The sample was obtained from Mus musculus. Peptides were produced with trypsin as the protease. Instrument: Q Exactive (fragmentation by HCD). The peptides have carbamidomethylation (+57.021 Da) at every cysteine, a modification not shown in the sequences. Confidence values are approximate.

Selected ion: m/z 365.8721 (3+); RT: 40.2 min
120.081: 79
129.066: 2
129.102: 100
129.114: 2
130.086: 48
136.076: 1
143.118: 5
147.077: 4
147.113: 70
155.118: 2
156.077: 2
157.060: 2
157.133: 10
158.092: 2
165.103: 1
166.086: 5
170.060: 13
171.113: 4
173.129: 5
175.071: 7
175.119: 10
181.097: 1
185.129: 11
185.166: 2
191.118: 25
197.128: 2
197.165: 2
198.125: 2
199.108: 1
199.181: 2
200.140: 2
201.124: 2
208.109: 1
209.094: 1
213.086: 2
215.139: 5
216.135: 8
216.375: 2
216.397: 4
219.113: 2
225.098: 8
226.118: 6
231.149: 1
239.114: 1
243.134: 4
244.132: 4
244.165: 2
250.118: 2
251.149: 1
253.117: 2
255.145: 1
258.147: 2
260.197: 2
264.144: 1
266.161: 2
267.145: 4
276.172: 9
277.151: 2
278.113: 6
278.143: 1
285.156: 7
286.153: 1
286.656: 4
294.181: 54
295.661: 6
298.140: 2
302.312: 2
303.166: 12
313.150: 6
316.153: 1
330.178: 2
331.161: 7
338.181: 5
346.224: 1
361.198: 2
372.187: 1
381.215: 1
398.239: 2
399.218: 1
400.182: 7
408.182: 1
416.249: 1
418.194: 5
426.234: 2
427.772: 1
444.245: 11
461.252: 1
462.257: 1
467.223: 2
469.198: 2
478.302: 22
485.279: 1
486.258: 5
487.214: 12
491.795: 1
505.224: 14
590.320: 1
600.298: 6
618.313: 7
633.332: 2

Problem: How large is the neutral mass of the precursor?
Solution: First m/z − 1.00728, then × 3: 1094.594 Da.

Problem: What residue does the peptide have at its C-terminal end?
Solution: K, that is, lysine.

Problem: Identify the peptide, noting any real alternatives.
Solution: SSKDSLLAFK
Match probability: 99%
Close rivals: -

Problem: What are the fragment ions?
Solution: imm. F at 120.081 | y1-H2O at 129.102 | y1-NH3 at 130.086 | a2 at 147.077 | y1 at 147.113 | b2-H2O at 157.060 | internal LA-CO at 157.133 | internal SL-CO at 173.129 | b2 at 175.071 | internal LA at 185.129 | internal AF-CO at 191.118 | internal SK-H2O at 198.125 | internal SL at 201.124 | internal SK at 216.135 | internal AF at 219.113 | internal KD at 244.132 | b5(2+) at 253.117 | y2-H2O at 276.172 | y2-NH3 at 277.151 | b3-H2O at 285.156 | y2 at 294.181 | internal DSL-H2O at 298.140 | b3 at 303.166 | internal SKD-H2O at 313.150 | internal DSL at 316.153 | internal SKD at 331.161 | b4-H2O at 400.182 | b4 at 418.194 | internal KDSL at 444.245 | y4 at 478.302 | b5-H2O at 487.214 | b5 at 505.224 | b6-H2O at 600.298 | b6 at 618.313